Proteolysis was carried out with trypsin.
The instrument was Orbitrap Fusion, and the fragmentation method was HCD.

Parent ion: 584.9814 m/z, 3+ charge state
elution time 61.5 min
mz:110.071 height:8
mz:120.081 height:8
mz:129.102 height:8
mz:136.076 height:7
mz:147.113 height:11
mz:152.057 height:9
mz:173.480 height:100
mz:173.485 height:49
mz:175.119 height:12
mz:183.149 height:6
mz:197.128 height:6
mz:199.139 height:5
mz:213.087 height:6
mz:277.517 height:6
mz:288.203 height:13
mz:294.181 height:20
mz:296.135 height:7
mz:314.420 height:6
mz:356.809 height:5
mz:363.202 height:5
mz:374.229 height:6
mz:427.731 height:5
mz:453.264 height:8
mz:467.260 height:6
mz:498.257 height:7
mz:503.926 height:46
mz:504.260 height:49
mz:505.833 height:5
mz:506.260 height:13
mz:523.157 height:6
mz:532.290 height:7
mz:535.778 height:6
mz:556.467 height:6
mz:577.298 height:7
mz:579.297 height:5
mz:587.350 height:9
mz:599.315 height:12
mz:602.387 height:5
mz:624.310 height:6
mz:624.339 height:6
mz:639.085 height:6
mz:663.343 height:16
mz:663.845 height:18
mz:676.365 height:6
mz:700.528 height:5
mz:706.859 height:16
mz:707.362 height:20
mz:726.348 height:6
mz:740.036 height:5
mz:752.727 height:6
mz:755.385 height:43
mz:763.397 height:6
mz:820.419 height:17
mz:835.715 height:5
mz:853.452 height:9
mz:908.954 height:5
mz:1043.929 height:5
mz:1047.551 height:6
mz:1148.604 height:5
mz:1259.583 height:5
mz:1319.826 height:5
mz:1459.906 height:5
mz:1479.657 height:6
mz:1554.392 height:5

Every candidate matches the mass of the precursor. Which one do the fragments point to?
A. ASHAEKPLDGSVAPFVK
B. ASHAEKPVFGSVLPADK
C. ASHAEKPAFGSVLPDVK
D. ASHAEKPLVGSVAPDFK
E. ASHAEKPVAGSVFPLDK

D, peptide ASHAEKPLVGSVAPDFK. Matched b and y ions: 5 for A, 5 for B, 3 for C, 11 for D and 5 for E.

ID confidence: very high, 99%
Assignments: 110.07 -> imm(H) | 120.08 -> imm(F) | 129.10 -> y1-H2O | 147.11 -> y1 | 294.18 -> y2 | 296.14 -> b3 | 467.26 -> b9++ | 506.26 -> y4 | 532.29 -> y15+++ | 577.30 -> y5 | 624.31 -> b6 | 624.34 -> b13++ | 676.37 -> y6 | 763.40 -> y7 | 820.42 -> y8